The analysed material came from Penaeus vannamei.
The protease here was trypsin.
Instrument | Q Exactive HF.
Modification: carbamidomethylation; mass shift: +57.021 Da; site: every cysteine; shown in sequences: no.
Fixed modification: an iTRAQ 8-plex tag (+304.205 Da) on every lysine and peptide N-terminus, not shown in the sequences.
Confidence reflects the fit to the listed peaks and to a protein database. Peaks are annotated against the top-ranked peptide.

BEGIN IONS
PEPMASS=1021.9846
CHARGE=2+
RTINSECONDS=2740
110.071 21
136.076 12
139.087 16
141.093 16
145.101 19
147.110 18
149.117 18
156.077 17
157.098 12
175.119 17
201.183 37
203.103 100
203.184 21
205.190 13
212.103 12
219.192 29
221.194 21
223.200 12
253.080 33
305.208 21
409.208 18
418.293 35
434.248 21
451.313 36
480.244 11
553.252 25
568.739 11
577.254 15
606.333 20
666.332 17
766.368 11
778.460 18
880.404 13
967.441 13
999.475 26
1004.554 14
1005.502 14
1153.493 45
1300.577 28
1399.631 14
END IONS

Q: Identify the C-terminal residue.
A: Serine (S)

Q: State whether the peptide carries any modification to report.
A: Nope.

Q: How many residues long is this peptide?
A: Length: 16 residues.

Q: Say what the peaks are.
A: y2+ at 203.103, b1+ at 434.248, b3+ at 606.333, b4+ at 766.368, b5+ at 880.404, b6+ at 967.441, b8+ at 1153.493, b9+ at 1300.577, b10+ at 1399.631, tag ion at 305.208

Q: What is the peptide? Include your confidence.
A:
- ETACNSGEFVVDLNPS | near certain